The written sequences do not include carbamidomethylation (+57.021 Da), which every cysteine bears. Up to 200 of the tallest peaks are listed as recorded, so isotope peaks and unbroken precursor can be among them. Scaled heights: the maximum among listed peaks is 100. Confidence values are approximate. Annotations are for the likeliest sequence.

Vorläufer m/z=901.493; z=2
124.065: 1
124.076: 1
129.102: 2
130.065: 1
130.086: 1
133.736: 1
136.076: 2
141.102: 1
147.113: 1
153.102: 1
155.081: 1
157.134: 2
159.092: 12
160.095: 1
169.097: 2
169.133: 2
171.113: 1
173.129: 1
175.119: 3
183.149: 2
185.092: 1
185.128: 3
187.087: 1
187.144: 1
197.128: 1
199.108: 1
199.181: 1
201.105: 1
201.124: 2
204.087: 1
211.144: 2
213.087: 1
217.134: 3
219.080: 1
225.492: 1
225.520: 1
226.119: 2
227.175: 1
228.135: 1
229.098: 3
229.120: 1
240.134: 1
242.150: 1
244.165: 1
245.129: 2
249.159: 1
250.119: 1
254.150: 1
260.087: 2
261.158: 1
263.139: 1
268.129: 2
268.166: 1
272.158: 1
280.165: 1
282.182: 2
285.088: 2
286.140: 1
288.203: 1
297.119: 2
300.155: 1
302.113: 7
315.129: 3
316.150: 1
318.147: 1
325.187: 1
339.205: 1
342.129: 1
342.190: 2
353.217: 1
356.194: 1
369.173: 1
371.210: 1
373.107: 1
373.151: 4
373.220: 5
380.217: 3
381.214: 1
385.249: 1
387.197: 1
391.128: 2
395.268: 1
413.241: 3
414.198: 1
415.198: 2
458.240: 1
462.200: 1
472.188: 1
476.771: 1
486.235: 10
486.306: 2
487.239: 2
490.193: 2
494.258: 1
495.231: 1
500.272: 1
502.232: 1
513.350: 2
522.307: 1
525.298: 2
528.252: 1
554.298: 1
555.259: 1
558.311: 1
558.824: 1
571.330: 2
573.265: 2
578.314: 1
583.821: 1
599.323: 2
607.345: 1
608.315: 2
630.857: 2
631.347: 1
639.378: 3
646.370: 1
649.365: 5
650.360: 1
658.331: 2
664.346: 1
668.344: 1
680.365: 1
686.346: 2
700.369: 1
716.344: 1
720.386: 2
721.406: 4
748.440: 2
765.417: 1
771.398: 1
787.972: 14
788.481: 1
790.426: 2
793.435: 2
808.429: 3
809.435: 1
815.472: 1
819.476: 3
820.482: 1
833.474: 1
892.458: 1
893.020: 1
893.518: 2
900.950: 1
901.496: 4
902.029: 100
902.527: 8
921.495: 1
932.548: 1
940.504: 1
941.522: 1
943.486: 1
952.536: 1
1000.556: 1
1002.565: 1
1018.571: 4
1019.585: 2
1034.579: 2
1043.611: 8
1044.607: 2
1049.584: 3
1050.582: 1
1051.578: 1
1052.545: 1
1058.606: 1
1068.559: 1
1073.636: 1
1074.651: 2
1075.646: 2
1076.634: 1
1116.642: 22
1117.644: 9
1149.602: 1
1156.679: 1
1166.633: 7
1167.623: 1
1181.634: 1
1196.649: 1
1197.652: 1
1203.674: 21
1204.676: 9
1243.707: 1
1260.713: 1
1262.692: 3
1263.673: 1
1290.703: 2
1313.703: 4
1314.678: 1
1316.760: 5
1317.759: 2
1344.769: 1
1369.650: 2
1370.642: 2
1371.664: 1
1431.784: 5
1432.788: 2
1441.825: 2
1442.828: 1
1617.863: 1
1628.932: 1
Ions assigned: 175.12 y1 | 373.22 y3 | 486.31 y4 | 649.37 y5 | 748.44 y6 | 819.48 y7 | 932.55 y8 | 1116.64 y10 | 558.82 y10²⁺ | 1203.67 y11 | 1316.76 y12 | 1431.78 y13 | 1617.86 y14 | 185.13 b2 | 371.21 b3 | 486.24 b4 | 599.32 b5 | 686.35 b6 | 356.19 y3-NH3 | 631.35 y5-H2O | 1002.57 y9-NH3 | 650.36 y12-NH3²⁺ | 668.34 b6-H2O | 157.13 a2 | 458.24 a4 | 901.50 prec²⁺ | 254.15 internal SLA-H2O | 272.16 internal SLA | 316.15 internal DIS | 373.15 internal AWD | 415.20 internal WDI | 502.23 internal WDIS | 136.08 Imm-Y | 159.09 Imm-W | 160.10 Imm-W+i | 487.24 b4+i | 820.48 y7+i | 1117.64 y10+i | 1204.68 y11+i | 1317.76 y12+i | 1432.79 y13+i
Interpretation: LAWDISPSLAVYLPTR
ID confidence: 0.99
Could also be: none found
Observed mass: 1800.971 Da
Probably mixed in: THQQLLSPLPFPTSLPLLAASVASSK (3+, m/z 901.84): 147.11 y1 | 495.23 b4 | 578.31 y6 | 608.32 b5 | 720.39 y8 | 808.43 b7 | 833.47 y9 | 1018.57 b9 | 1043.61 y11 | 1262.69 b11 | 1344.77 y14 | 1441.83 y15

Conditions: The sample under study is from Psylliodes chrysocephalus. The proteins had been digested by trypsin. The fragmentation method was HCD, and the measurements were made on Q Exactive.